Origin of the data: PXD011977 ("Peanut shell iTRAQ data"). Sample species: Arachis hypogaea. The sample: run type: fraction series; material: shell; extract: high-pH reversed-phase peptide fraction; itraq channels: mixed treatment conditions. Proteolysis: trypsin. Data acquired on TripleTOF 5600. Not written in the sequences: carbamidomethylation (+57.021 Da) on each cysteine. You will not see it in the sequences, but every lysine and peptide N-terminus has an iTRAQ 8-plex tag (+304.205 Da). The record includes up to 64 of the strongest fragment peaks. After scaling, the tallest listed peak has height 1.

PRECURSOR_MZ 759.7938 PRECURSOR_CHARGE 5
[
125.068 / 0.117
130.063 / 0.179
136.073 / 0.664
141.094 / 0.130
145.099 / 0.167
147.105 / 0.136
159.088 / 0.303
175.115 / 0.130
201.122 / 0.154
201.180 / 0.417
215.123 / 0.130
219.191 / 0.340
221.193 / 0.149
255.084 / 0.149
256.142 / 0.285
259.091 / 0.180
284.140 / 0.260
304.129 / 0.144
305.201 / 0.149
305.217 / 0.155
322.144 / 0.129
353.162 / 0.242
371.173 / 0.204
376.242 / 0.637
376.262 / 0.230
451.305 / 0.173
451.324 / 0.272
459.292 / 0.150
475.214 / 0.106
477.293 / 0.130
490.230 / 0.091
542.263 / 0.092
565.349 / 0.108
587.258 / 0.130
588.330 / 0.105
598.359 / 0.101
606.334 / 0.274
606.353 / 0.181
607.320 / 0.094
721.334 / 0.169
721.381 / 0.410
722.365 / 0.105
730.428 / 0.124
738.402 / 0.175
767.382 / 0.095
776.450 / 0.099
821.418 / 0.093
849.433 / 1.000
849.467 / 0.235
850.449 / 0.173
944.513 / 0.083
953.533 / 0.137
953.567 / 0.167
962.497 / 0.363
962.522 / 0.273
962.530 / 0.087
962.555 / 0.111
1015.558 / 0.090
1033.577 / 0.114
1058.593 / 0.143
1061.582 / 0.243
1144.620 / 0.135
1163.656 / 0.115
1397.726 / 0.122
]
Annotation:
451.32 → y1
953.53 → y5
776.45 → y10++
1058.59 → y16++
477.29 → b2
606.33 → b3
721.38 → b4
849.43 → b5
962.52 → b6
1061.58 → b7
849.47 → y11-NH3++
459.29 → b2-H2O
588.33 → b3-H2O
944.51 → b6-H2O
1144.62 → b8-H2O
304.13 → int(SFS-H2O)
322.14 → int(SFS)
353.16 → int(PWS-H2O)
371.17 → int(PWS)
136.07 → imm. Y
305.22 → tag ion
First choice: ATEDQLVTPWSFSVASGYTLLRDPQYNK - 85% or other - 15%
Calculated monoisotopic mass: 3793.9777 Da | Error: -11.9 ppm | Share of listed intensity explained: 41% | Protein match: Malic enzyme (Ahy_A05g023259, A0A445D2W2) | Position in protein: 36-63 | Organism: Arachis hypogaea | Observed mass: 3793.933 Da | Order not shown by the fragments: A1-T2, T8-F12, S13-Y18, T19-D23, P24-N27